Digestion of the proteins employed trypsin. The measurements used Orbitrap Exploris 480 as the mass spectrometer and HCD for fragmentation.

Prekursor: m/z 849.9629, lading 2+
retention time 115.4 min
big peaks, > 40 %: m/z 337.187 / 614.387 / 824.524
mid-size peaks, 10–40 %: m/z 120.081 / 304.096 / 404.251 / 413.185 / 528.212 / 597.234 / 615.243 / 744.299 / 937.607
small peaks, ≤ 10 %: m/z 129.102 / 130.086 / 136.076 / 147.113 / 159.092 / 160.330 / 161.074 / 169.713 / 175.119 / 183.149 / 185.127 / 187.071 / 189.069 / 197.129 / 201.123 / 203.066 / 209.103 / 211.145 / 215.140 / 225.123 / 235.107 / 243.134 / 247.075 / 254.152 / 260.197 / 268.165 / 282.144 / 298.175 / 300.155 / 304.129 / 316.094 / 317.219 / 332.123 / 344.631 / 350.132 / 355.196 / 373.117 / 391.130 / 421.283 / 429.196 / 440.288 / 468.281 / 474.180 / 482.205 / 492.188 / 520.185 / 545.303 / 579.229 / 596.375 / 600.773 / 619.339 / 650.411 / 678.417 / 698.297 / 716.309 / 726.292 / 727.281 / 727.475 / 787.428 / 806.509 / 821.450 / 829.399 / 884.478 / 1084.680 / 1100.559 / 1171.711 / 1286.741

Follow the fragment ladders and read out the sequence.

With a charge of 2+, the precursor at m/z 849.9629 amounts to 1697.911 Da as a neutral molecule.

Reading from the C-terminal end, the y series starts at water plus a proton (19.018):
y1 147.113: +128.095 = K
y2 260.197: +113.084 = L/I
y3 317.219: +57.022 = G
y4 404.251: +87.032 = S
y6 614.387: +210.136 = perhaps L/I + P (order unknown)
y7 727.475: +113.088 = L/I
y8 824.524: +97.049 = P
y9 937.607: +113.083 = L/I
y10 1084.680: +147.073 = F
y11 1171.711: +87.031 = S
y12 1286.741: +115.030 = D
MH+ exceeds the last y ion by 412.18, corresponding to an unread stretch

b fragments, read from the N-terminus, starting with one proton (1.007):
b? 225.123: +224.116 = an unread stretch
b? 282.144: +57.021 = G
b? 413.185: +131.041 = M
b? 528.212: +115.027 = D
b? 615.243: +87.031 = S

Together the steps give [224.116]GMDSFLPL[210.136]SGLK, with each open stretch written as its mass. Each L may be isoleucine.

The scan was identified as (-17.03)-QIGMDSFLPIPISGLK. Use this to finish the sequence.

Gap 224.116 -> (-17.03)-QI (224.116)
Gap 210.136 -> PI (210.137)
Its calculated mass is 1697.906 Da, and the precursor gives 1697.911.

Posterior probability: 99%
Peak assignments: {"147.113": "y1", "260.197": "y2", "317.219": "y3", "404.251": "y4", "614.387": "y6", "727.475": "y7", "824.524": "y8", "937.607": "y9", "1084.680": "y10", "1171.711": "y11", "1286.741": "y12", "225.123": "b2", "282.144": "b3", "413.185": "b4", "528.212": "b5", "615.243": "b6", "129.102": "y1-18", "130.086": "y1-17", "596.375": "y6-18", "806.509": "y8-18", "597.234": "b6-18", "744.299": "b7-18", "197.129": "a2", "254.152": "a3", "161.074": "internal-GM-28", "183.149": "internal-LP-28", "189.069": "internal-GM", "201.123": "internal-IS", "203.066": "internal-DS", "211.145": "internal-LP", "235.107": "internal-SF", "247.075": "internal-MD", "298.175": "internal-PIS", "304.096": "internal-GMD", "332.123": "internal-DSF-18", "350.132": "internal-DSF", "355.196": "internal-PISG", "391.130": "internal-GMDS", "421.283": "internal-LPIP", "468.281": "internal-PISGL", "120.081": "imm F"}